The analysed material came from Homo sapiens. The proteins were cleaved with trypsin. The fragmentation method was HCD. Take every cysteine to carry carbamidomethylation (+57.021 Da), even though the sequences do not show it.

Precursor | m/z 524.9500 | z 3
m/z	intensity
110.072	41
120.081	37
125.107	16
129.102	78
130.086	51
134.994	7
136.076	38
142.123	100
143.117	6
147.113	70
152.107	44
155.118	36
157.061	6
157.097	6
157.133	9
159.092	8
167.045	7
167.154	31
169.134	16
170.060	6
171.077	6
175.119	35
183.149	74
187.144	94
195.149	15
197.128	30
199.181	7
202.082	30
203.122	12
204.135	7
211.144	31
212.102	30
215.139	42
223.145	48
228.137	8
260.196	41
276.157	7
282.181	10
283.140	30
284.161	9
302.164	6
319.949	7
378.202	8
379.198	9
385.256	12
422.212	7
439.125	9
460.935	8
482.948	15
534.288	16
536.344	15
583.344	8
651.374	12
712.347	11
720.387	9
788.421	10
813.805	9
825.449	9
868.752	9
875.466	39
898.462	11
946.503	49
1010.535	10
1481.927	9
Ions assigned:
m/z 147.113: y1 +K
m/z 260.196: y2 +L
m/z 187.144: y3^2 +I
m/z 536.344: y4 +Y
m/z 651.374: y5 +D
m/z 788.421: y6 +H
m/z 875.466: y7 +S
m/z 946.503: y8 +A
m/z 215.139: b2 +LT
m/z 129.102: y1-H2O
m/z 130.086: y1-NH3
m/z 197.128: b2-H2O
m/z 284.161: b3-H2O
m/z 282.181: internal PLA
m/z 110.072: Imm-H
m/z 136.076: Imm-Y
Best candidate: LTSNPLASHDYILK with an M+1 precursor
Reliability: toss-up, 45%
Also possible: LTSN[+0.9840]PLASHDYILK - toss-up, 45%